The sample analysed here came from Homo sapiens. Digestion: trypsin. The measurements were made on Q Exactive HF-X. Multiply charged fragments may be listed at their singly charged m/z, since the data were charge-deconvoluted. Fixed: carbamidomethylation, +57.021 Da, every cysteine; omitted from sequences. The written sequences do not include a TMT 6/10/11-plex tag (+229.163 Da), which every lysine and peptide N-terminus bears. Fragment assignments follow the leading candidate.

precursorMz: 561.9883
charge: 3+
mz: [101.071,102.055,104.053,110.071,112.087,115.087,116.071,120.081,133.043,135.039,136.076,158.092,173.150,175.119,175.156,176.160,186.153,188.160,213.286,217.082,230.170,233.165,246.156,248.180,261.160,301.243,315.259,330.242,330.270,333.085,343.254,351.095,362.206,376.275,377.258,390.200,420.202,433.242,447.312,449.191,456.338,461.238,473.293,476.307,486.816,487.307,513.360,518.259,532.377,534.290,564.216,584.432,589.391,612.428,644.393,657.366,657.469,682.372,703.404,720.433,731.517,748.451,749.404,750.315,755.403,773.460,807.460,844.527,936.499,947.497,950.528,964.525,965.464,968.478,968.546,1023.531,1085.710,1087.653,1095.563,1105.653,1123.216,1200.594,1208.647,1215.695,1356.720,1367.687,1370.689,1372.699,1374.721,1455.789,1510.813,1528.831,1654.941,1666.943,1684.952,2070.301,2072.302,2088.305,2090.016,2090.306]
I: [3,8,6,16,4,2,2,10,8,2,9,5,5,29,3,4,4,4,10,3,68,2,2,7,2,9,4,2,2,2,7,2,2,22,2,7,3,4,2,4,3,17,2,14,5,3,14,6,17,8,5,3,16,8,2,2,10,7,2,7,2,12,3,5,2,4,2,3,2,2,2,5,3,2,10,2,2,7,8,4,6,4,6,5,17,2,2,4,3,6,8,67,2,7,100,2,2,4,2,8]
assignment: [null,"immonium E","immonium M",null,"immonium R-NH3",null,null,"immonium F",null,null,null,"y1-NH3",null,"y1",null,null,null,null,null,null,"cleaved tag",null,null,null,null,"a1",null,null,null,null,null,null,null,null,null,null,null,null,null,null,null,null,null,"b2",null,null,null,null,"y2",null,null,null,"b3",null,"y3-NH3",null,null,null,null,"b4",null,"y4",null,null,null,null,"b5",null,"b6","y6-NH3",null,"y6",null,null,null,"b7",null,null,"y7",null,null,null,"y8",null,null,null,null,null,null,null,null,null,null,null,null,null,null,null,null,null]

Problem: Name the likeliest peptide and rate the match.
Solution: VFLMSESEKR (very strong)

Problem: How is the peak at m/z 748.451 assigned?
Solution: m/z 748.451 corresponds to y4, i.e. the last 4 residues (SEKR), charge 1+.